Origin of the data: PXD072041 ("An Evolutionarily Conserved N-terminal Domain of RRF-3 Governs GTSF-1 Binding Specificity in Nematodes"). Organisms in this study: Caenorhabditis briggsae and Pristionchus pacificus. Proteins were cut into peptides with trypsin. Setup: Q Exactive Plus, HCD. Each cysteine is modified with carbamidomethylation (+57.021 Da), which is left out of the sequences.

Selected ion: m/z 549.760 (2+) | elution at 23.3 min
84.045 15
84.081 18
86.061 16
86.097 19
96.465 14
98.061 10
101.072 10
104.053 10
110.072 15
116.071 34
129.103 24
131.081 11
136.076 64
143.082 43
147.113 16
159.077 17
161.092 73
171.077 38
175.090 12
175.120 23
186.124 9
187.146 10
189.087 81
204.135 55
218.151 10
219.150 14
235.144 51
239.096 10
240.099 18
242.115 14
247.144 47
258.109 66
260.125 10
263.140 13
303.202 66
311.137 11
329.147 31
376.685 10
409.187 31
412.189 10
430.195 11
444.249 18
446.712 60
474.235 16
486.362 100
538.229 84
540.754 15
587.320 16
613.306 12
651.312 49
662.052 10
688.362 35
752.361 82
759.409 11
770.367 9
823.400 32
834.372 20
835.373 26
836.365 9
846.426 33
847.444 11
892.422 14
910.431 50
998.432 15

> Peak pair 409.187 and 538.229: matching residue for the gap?
Here the gap is 129.042, a match for glutamate (E) with its residue mass of 129.043.

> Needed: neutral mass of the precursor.
1097.505 Da, where the mass equals 2 times (m/z − 1.00728).

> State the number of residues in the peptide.
Peptide length = 10 residues.

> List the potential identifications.
1. STSATIESM[+15.9949]R (confidence 99%)

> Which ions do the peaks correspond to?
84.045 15 imm(E-18)
84.081 18 ?
86.061 16 ?
86.097 19 imm(L/I)
96.465 14 ?
98.061 10 ?
101.072 10 ?
104.053 10 imm(M)
110.072 15 ?
116.071 34 ?
129.103 24 ?
131.081 11 int. SA-28
136.076 64 ?
143.082 43 ?
147.113 16 ?
159.077 17 int. SA
161.092 73 a2
171.077 38 b2-18
175.090 12 ?
175.120 23 y1
186.124 9 ?
187.146 10 ?
189.087 81 b2
204.135 55 ?
218.151 10 ?
219.150 14 ?
235.144 51 ?
239.096 10 ?
240.099 18 ?
242.115 14 int. TSA-18
247.144 47 ?
258.109 66 b3-18
260.125 10 int. TSA
263.140 13 ?
303.202 66 ?
311.137 11 ?
329.147 31 b4-18
376.685 10 y6^2
409.187 31 y3
412.189 10 ?
430.195 11 b5-18
444.249 18 ?
446.712 60 y8-18^2
474.235 16 y4-64
486.362 100 ?
538.229 84 y4
540.754 15 precursor-18^2
587.320 16 ?
613.306 12 ?
651.312 49 y5
662.052 10 ?
688.362 35 y6-64
752.361 82 y6
759.409 11 ?
770.367 9 ?
823.400 32 y7
834.372 20 ?
835.373 26 ?
836.365 9 ?
846.426 33 ?
847.444 11 ?
892.422 14 y8-18
910.431 50 y8
998.432 15 ?

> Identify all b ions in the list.
b2.

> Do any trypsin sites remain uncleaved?
None present.